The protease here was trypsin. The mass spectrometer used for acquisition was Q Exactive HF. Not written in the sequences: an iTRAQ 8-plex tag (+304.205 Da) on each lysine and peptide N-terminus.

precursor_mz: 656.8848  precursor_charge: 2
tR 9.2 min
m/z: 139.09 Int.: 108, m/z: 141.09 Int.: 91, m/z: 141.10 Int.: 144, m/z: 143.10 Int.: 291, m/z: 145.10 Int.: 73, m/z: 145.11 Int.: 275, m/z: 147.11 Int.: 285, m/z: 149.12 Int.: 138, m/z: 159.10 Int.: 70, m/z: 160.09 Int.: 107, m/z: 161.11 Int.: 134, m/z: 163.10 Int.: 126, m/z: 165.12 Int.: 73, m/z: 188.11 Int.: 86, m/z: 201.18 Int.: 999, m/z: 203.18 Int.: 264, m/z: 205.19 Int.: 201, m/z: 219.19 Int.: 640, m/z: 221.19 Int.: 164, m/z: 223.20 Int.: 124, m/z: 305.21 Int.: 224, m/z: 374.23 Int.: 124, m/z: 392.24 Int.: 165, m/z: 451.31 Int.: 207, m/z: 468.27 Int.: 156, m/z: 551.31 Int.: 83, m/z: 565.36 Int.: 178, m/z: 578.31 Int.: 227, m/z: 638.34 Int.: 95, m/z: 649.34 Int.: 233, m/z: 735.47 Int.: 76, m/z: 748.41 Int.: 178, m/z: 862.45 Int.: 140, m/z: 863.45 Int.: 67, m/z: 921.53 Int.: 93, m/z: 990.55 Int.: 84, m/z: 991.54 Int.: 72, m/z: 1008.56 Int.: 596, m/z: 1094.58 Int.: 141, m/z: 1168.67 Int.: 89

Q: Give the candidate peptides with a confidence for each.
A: {"SGEAVNK": 0.99}

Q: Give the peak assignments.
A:
649.34  b4
578.31  b3
305.21  tag ion
451.31  y1
565.36  y2
748.41  b5
392.24  b1
862.45  b6
921.53  y6
735.47  y4

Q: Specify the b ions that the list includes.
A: b1, b3, b4, b5 and b6.

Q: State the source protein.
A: Calcium-transporting ATPase (A0A3Q1GYX2), residues 38 to 44 (not unique: other genes encoding it, 3).

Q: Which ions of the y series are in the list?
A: y1, y2, y4 and y6.